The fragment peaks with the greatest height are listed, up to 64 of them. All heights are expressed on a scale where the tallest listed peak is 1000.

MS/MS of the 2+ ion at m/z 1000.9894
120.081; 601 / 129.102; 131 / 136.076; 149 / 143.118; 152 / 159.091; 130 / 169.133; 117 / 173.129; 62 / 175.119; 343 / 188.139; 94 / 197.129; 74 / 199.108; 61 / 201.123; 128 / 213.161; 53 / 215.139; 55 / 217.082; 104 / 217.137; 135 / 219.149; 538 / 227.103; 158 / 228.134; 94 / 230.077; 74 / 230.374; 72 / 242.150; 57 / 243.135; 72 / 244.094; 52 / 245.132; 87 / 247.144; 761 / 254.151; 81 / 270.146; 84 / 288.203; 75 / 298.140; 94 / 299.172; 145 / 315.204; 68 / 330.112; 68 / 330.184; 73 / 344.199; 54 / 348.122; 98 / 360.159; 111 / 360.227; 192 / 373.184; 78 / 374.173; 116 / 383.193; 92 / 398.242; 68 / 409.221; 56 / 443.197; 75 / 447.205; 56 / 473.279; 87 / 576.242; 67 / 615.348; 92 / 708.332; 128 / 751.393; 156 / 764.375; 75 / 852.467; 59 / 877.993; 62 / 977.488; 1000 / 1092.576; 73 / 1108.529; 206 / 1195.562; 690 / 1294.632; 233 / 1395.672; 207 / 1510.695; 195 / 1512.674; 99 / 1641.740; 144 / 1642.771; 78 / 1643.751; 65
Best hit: FVLMDTVSMPEFMANLR
Probability correct: 0.99
Modified residues: none; Calculated monoisotopic mass: 1999.9570 Da; Precursor error: +3.6 ppm; Share of listed intensity explained: 71%; Cleavages seen: 12 of 16; Protein: Unconventional myosin-Id (MYO1D, O94832); Precursor neutral mass: 1999.964 Da; Termini: one end was not made by the enzyme
Assigned peaks:
120.081: Imm-F
173.129: int TV-28
175.119: y1
199.108: int PE-28
201.123: int TV
213.161: int VL
217.082: int DT
217.137: int LM-28
219.149: a2
227.103: int PE
228.134: int NL
245.132: int LM
247.144: b2
288.203: y2
299.172: int ANL
330.112: int MDT-18
344.199: int VLM
348.122: int MDT
360.159: int LMD
360.227: b3
374.173: int PEF
473.279: y4
751.393: y6
977.488: y8
1108.529: y9
1195.562: y10
1294.632: y11
1395.672: y12
1510.695: y13
1641.740: y14

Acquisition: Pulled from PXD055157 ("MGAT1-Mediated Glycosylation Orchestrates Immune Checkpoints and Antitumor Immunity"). Biological source: Homo sapiens. Protease for the digest: trypsin. Acquisition details: instrument Q Exactive Plus, fragmentation HCD.